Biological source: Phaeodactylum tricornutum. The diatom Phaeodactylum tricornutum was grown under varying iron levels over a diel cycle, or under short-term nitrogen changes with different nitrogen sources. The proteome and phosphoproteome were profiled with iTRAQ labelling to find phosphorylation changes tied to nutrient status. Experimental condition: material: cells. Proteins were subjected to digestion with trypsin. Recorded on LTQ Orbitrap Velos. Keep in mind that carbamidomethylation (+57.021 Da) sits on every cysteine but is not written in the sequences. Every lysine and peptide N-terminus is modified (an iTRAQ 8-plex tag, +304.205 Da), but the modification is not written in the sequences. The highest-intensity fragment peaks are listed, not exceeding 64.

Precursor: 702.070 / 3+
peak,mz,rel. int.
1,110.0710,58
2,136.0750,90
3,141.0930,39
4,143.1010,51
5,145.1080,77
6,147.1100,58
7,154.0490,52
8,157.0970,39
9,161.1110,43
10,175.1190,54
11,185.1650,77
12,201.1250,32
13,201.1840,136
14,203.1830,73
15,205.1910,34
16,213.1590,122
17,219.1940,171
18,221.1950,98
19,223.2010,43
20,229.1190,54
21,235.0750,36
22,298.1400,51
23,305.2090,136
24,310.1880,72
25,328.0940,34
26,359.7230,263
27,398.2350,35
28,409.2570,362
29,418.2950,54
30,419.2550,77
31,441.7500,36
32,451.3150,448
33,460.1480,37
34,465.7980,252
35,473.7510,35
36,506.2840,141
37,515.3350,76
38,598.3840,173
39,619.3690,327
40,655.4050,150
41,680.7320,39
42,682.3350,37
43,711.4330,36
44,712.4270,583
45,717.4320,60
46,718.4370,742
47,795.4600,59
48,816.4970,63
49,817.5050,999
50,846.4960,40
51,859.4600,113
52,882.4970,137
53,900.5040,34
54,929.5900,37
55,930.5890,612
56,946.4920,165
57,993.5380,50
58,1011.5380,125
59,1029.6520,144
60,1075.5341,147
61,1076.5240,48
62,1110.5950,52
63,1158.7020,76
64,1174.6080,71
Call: NSLVVLVESM[Oxidation]GGFK (99%)
Molecular formula: C80[13C]14H158N22[15N]2O27S; Neutral mass: 2103.188 Da
Matched peaks: y1 451.32, y2 598.38, y3 655.41, y4 712.43, y5 859.46, y6 946.49, y6 2+ 473.75, y7 1075.53, y8 1174.61, b1 419.26, b2 506.28, b3 619.37, b4 718.44, b5 817.51, b6 930.59, b7 1029.65, b8 1158.70, y5-CH4SO 795.46, y6-CH4SO 882.50, y6-CH4SO 2+ 441.75, y7-CH4SO 1011.54, parent-CH4SO 3+ 680.73, int(LV-CO) 185.17, int(LV) 213.16, int(VE) 229.12, int(SM[Oxidation]) 235.08, tag ion 305.21